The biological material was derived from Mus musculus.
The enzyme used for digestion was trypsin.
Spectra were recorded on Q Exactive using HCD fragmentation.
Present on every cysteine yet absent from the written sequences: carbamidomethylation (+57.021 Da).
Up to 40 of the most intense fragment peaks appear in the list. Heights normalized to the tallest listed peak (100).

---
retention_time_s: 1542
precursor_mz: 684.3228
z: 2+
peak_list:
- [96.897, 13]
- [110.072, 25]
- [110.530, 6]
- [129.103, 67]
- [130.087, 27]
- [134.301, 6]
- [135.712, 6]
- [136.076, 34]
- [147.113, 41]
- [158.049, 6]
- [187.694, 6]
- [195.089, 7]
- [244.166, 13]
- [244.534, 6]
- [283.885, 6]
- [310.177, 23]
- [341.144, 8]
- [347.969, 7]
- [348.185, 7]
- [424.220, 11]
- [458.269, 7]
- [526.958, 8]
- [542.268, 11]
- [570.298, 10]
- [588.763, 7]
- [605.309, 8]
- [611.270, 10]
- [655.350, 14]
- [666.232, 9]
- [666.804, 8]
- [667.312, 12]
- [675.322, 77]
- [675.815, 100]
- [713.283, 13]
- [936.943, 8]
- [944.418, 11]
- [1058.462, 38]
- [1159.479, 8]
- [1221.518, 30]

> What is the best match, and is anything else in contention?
{"QRQEICQ(deam)NYK": "probable"}

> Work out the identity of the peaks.
129.103 -> y1-18, 130.087 -> y1-17, 136.076 -> immonium Y, 147.113 -> y1, 310.177 -> y2, 424.220 -> y3, 542.268 -> b4, 611.270 -> b9(2+), 655.350 -> b5, 675.322 -> precursor-18(2+), 675.815 -> precursor-17(2+), 713.283 -> y5, 944.418 -> b7, 1058.462 -> b8, 1221.518 -> b9

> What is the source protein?
Annexin A6 (Anxa6, P14824), residues 54 to 63 (not unique: other genes encoding it, 1).

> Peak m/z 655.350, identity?
mz=655.350; ion=b5; description=the first 5 residues (QRQEI), charge 1+